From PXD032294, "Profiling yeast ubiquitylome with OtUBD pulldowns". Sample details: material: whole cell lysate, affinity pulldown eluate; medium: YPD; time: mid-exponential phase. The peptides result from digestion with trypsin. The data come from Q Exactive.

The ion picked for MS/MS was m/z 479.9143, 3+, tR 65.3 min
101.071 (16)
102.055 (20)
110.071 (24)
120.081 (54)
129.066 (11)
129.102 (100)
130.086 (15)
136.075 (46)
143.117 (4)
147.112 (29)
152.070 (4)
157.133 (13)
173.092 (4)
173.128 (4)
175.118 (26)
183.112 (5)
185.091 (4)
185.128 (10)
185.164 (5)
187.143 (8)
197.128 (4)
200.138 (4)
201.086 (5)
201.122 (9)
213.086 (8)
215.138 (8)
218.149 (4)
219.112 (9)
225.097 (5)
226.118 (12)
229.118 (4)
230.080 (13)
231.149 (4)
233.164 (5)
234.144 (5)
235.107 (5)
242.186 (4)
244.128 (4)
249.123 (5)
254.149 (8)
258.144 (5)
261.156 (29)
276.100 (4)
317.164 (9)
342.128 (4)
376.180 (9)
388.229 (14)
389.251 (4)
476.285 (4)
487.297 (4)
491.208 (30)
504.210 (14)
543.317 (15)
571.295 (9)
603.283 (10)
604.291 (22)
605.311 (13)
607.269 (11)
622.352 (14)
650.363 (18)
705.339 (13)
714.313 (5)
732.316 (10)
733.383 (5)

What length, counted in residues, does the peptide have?
Peptide length = 12 residues.

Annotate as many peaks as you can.
y1 +K at 147.112, y2 +N at 261.156, y3 +D at 376.180, y4 +D at 491.208, y5 +L at 604.291, y6 +T at 705.339, b2 +KL at 242.186, b3 +F at 389.251, b4 +S at 476.285, b6 +EQ at 733.383, y1-H2O at 129.102, y1-NH3 at 130.086, y2-NH3 at 244.128, imm Q at 101.071, imm E at 102.055, imm F at 120.081

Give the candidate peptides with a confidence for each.
#1 KLFSEQTLDDNK 99%

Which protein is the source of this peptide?
Leucine--tRNA ligase, cytoplasmic (CDC60, P26637), residues 969 to 980.

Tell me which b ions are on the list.
b2, b3, b4 and b6.

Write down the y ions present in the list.
y1, y2, y3, y4, y5 and y6.